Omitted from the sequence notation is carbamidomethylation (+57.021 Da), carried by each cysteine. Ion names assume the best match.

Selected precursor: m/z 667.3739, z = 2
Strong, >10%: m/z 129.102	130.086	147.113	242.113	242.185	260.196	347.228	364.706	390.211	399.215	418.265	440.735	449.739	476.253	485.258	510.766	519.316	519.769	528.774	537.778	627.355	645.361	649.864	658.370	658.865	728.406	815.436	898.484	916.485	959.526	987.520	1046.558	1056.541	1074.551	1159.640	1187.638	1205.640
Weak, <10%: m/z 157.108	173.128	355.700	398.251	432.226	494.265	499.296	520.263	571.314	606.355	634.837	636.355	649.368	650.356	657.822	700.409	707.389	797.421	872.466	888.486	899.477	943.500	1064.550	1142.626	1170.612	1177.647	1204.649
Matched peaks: 129.10 is y(1)-H2O, 130.09 is y(1)-NH3, 147.11 is y(1), 242.19 is y(2)-H2O, 260.20 is y(2), 347.23 is y(3), 355.70 is b(7)-H2O++, 364.71 is b(7)++, 398.25 is b(4), 399.22 is b(8)-H2O++, 418.27 is y(4), 449.74 is b(9)-H2O++, 485.26 is b(10)-H2O++, 494.27 is b(10)++, 499.30 is b(5), 519.32 is y(5), 528.77 is b(11)-H2O++, 537.78 is b(11)++, 627.36 is b(6), 658.37 is prec-H2O++, 658.87 is prec-NH3++, 700.41 is a(7), 707.39 is y(7), 728.41 is b(7), 797.42 is b(8)-H2O, 815.44 is b(8), 888.49 is a(9), 916.49 is b(9), 959.53 is a(10), 987.52 is b(10), 1046.56 is y(11)-H2O, 1056.54 is b(11)-H2O, 1064.55 is y(11), 1074.55 is b(11), 1159.64 is y(12)-H2O, 1170.61 is b(12)-NH3, 1177.65 is y(12), 1187.64 is b(12)
Sequences that fit:
* RIGATQTSTASLK - 99%
PTMs: none | Chemical formula: C55H100N18O20 | Calculated monoisotopic mass: 1332.7361 Da | Bonds covered: 11 of 12

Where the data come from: These are HCD spectra. Material: synthetic peptides.